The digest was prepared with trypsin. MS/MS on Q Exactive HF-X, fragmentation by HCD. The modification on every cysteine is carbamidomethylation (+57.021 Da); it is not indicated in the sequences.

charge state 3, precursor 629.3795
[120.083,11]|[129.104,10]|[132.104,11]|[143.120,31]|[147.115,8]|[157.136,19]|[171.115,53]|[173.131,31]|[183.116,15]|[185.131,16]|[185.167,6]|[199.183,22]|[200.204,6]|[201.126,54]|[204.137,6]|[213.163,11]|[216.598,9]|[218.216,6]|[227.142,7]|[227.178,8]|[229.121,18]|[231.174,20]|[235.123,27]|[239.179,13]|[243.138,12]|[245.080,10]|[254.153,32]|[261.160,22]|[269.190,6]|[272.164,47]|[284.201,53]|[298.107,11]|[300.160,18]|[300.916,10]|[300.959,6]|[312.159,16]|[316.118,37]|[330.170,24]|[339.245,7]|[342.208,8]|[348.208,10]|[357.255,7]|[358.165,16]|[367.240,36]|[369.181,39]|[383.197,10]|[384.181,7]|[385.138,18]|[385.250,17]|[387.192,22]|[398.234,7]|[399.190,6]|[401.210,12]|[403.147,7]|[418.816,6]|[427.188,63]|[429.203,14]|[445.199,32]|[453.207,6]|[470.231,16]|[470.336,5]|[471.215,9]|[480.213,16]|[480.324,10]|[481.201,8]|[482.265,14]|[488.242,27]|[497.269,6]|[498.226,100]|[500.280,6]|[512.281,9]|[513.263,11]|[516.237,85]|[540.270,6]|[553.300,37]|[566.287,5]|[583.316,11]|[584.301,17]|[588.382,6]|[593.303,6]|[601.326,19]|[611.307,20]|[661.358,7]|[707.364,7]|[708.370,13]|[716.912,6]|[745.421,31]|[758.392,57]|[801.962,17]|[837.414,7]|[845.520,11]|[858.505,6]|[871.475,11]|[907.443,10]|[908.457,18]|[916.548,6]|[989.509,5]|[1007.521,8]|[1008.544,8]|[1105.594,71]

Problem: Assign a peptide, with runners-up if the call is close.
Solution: VAILGLTIPHIPVWDGGK
Confidence: high

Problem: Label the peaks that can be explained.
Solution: y1-H2O at 129.104 | a2 at 143.120 | y1 at 147.115 | b2 at 171.115 | y2 at 204.137 | internal GLT-H2O at 254.153 | y3 at 261.160 | internal GLT at 272.164 | b3 at 284.201 | internal IPH at 348.208 | internal LGLT at 385.250 | y10 2+ at 553.300 | y11-NH3 2+ at 601.326 | y13 2+ at 716.912 | y14 2+ at 745.421 | y7 at 758.392 | y15 2+ at 801.962 | y16 2+ at 858.505 | y8 at 871.475 | y9 at 1008.544 | y10 at 1105.594

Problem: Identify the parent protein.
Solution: 5'-nucleotidase C-terminal domain-containing protein (MX635_08890, A0AAW8RA06, Carnobacterium divergens), residues 252 to 269 (other genes whose proteins hold it: 1).

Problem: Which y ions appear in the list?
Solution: y1, y2, y3, y7, y8, y9, y10, y13, y14, y15 and y16.

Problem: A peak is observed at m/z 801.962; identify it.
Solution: The ion y15 2+ accounts for m/z 801.962: the last 15 residues (LGLTIPHIPVWDGGK), charge 2+.

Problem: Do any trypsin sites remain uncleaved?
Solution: None were missed.